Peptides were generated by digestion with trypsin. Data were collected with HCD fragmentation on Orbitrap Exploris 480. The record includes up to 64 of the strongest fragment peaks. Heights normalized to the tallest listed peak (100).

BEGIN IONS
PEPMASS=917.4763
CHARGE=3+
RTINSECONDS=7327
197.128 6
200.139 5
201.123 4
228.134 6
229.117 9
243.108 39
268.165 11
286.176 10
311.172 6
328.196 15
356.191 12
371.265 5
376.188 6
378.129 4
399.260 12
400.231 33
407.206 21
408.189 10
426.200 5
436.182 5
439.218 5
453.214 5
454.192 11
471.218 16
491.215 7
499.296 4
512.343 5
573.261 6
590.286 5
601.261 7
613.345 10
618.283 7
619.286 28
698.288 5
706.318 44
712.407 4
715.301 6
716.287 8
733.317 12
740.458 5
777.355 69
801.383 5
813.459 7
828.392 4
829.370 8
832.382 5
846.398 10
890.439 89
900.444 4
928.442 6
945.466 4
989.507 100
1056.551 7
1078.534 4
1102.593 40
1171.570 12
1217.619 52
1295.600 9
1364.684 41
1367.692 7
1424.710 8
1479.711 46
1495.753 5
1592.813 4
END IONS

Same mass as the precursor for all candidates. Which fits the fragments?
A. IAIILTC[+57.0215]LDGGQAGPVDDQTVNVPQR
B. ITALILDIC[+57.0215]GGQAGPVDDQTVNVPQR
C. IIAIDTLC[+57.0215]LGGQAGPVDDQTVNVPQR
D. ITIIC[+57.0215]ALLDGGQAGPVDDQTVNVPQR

Pick B, ITALILDIC[+57.0215]GGQAGPVDDQTVNVPQR. b and y ion matches: 10 for A, 14 for B, 11 for C and 10 for D.

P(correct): 0.99
What each peak is: 197.128 is b2-18; 268.165 is b3-18; 286.176 is b3; 371.265 is a4; 399.260 is b4; 400.231 is y3; 499.296 is y4; 512.343 is b5; 613.345 is y5; 712.407 is y6; 740.458 is b7; 813.459 is y7; 1056.551 is y9; 1171.570 is y10; 1367.692 is y12; 1424.710 is y13; 1495.753 is y14